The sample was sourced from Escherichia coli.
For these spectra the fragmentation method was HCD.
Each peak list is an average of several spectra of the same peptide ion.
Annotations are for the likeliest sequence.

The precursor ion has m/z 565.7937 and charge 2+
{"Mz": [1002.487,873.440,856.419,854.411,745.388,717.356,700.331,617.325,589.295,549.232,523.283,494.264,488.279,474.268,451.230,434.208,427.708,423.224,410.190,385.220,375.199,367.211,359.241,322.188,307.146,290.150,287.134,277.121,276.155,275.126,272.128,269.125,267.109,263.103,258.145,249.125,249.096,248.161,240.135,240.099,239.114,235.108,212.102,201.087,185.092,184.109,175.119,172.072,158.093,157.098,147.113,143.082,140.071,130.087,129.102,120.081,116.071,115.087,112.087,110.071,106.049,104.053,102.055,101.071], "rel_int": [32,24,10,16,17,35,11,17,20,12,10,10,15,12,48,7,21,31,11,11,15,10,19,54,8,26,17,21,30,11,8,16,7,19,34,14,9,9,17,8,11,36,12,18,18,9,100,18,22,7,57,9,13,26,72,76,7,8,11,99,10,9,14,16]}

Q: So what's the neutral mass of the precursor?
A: 1129.573 Da, obtained as 2 × (m/z − 1.00728).

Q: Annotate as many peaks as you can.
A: 175.119 y1 +R, 375.199 y3 +AE, 488.279 y4 +I, 617.325 y5 +E, 745.388 y6 +Q, 873.440 y7 +Q, 1002.487 y8 +E, 258.145 b2 +KE, 158.093 y1-NH3, 287.134 y2-NH3, 856.419 y7-NH3, 240.135 b2-H2O, 249.125 b4-NH3(2+), 101.071 immonium Q, 102.055 immonium E, 112.087 immonium R-NH3

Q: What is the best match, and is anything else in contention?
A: KEQQEIAER
Estimated probability: 99%

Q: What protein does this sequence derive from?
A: Galactofuranose transporter ATP-binding protein YtfR (ytfR, Q6BEX0), residues 376 to 384.

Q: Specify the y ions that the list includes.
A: y1, y3, y4, y5, y6, y7 and y8.

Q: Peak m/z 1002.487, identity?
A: The signal at m/z 1002.487 corresponds to y8, namely the last 8 residues (EQQEIAER), charge 1+.